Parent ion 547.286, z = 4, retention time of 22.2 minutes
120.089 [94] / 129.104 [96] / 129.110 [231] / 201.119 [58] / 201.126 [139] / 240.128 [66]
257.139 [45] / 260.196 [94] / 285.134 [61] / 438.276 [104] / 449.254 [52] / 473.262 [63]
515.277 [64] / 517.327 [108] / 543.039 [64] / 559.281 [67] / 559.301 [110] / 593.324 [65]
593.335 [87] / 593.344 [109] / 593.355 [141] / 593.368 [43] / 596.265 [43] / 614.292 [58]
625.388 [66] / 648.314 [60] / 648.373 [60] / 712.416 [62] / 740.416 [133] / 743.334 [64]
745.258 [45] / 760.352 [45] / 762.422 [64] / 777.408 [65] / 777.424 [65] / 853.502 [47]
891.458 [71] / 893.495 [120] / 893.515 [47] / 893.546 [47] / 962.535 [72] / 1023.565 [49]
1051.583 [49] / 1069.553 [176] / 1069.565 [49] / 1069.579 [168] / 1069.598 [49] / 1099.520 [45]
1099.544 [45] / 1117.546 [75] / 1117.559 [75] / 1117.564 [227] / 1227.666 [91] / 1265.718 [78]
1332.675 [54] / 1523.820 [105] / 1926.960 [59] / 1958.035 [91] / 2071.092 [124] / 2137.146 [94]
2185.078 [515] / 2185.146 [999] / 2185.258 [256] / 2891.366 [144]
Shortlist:
1) DLKVHFLTDPENEMKEKL, 99%
Elemental formula: C97H156N24O31S | Theoretical neutral mass: 2185.1089 Da | Explained intensity: 24% | Bonds covered: 11 of 17 | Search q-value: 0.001 | Source protein: Tumor necrosis factor alpha-induced protein 3 (TNFAIP3, P21580) | Location: 285-302 | Species: Homo sapiens | Precursor neutral mass: 2185.115 Da | Order taken from the database: K3-H5, T8-D9, P10-E11, K15-E16, K17-L18
Peak assignments:
201.126 a2
260.196 y2
438.276 b4-H2O
517.327 y4
543.039 precursor-NH3++++
559.281 y9++
593.344 b5
648.373 y5
712.416 a6
740.416 b6
777.424 y6
853.502 b7
891.458 y7
1051.583 b9-H2O
1069.565 b9
1099.544 y9-H2O
1117.559 y9
1926.960 b16
1958.035 y16
2071.092 y17

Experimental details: Biological source: Homo sapiens. Experimental condition: run type: fraction series; strain: IHW09093; material: HLA-homozygous B lymphoblastoid cells; medium: RPMI with 15% fetal bovine serum and sodium pyruvate; extract: HLA-DQ-bound peptides (SPVL3 antibody affinity eluate); fraction: RP-HPLC fraction 22. The analysis was done without digesting the sample with a protease. Which instrument? TripleTOF 5600.